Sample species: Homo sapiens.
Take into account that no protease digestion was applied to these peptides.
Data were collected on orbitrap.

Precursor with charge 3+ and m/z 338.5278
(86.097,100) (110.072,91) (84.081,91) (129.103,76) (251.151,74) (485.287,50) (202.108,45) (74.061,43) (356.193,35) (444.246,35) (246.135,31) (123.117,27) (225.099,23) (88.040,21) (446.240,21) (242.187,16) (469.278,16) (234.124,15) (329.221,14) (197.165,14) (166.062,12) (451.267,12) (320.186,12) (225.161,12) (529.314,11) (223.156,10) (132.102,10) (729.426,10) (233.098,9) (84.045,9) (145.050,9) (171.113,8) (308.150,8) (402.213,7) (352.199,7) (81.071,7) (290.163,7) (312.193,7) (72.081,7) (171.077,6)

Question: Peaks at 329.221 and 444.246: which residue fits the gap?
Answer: Spacing 115.025 -> aspartate (D), residue mass 115.027.

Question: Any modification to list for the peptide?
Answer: No, none to report.

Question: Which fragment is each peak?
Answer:
y1 132.10
y3 356.19
y4 469.28
b2 242.19
b3 329.22
b4 444.25
y4-18 451.27
b2-17 225.16
b3-17 312.19
internal-TLH 352.20
immonium T 74.06
immonium K-17 84.08
immonium L/I 86.10
immonium D 88.04
immonium H 110.07

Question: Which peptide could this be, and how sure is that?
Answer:
1) KLSDTLHSL | 0.99